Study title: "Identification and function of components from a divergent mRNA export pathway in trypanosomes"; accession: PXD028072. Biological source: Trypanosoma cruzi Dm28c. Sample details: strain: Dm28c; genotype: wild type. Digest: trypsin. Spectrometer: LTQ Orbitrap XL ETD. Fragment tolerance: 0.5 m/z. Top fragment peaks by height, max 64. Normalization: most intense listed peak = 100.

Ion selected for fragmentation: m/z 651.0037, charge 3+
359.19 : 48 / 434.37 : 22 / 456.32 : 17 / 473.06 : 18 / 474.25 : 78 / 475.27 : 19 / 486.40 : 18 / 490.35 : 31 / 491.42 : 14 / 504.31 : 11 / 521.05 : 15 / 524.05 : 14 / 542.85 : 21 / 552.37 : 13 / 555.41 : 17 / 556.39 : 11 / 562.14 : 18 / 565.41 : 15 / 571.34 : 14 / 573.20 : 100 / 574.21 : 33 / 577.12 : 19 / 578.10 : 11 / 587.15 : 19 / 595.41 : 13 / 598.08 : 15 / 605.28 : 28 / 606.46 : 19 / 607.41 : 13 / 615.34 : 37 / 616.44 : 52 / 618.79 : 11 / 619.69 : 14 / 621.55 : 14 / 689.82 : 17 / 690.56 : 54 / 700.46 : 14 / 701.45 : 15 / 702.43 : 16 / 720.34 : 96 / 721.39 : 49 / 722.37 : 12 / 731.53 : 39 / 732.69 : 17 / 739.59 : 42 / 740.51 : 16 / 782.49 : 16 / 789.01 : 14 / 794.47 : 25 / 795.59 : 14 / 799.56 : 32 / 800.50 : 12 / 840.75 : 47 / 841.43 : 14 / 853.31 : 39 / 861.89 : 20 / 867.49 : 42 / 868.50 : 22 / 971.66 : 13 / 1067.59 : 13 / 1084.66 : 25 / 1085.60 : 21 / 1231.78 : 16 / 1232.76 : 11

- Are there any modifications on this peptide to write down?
  Negative.

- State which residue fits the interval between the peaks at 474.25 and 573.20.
  Here the gap is 98.95, a match for valine (V) with its residue mass of 99.07.

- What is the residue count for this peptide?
  Residues: 17.

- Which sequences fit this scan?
  VENFPLVDGLFFVDSPR (near certain, 99%)

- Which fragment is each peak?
  359.19 y3
434.37 y7^2+
456.32 y4-18
474.25 y4
475.27 y4 M+1
486.40 b9^2+
490.35 b4
542.85 b10^2+
573.20 y5
574.21 y5 M+1
577.12 y10^2+
587.15 b5
616.44 b11^2+
689.82 b12^2+
700.46 b6
702.43 y6-18
720.34 y6
721.39 y6 M+1
731.53 y13^2+
739.59 b13^2+
782.49 b7-17
799.56 b7
800.50 b7 M+1
840.75 b15^2+
861.89 y15^2+
867.49 y7
868.50 y7 M+1
971.66 b9
1084.66 b10
1085.60 b10 M+1
1231.78 b11
1232.76 b11 M+1